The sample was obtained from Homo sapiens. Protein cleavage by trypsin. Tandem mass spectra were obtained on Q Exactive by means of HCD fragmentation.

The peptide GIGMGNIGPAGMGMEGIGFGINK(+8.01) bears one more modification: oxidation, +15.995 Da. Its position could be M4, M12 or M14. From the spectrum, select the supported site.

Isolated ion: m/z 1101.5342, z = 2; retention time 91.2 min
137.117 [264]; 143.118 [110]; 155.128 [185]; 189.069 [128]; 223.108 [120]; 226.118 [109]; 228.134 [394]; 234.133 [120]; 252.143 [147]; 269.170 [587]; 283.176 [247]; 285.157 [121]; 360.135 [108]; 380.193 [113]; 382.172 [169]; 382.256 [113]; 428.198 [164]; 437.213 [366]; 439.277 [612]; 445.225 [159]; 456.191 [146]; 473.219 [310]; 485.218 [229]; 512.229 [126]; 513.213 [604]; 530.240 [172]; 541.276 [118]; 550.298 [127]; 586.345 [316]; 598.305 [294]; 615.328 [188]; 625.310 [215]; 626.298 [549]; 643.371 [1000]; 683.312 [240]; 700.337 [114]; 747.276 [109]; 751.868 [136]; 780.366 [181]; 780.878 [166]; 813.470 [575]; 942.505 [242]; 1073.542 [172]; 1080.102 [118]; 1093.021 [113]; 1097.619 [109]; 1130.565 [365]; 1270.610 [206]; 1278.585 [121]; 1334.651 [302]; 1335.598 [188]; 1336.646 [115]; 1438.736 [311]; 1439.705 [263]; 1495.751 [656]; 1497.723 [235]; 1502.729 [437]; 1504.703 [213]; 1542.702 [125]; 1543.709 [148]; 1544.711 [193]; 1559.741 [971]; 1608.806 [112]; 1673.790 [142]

The modification is located at M12, i.e. GIGMGNIGPAGM(+15.99)GMEGIGFGINK(+8.01). The assignment to M12 agrees with y10 at 1073.542 and y11 at 1130.565, while the assignment to M14 does not. Checked against y13 at 1334.651, y15 at 1502.729 and y16 at 1559.741: M12 fits, no fit for M4.

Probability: 0.98
Marked peaks: 155.13 -> y1, 269.17 -> y2, 382.26 -> y3, 439.28 -> y4, 586.35 -> y5, 643.37 -> y6, 813.47 -> y8, 942.51 -> y9, 1073.54 -> y10, 1130.57 -> y11, 1334.65 -> y13, 1502.73 -> y15, 751.87 -> y15^2, 1559.74 -> y16, 780.37 -> y16^2, 228.13 -> b3, 530.24 -> b6, 700.34 -> b8, 137.12 -> y1-H2O, 252.14 -> y2-NH3, 1495.75 -> y16-CH4SO, 512.23 -> b6-H2O, 513.21 -> b6-NH3, 625.31 -> b7-H2O, 626.30 -> b7-NH3, 683.31 -> b8-NH3, 1542.70 -> b17-NH3, 143.12 -> a2, 1093.02 -> prec-NH3^2, 189.07 -> int. GM, 226.12 -> int. GPA, 285.16 -> int. GNI, 360.14 -> int. GMGN, 1543.71 -> b17-NH3 iso1, 1544.71 -> b17-NH3 iso2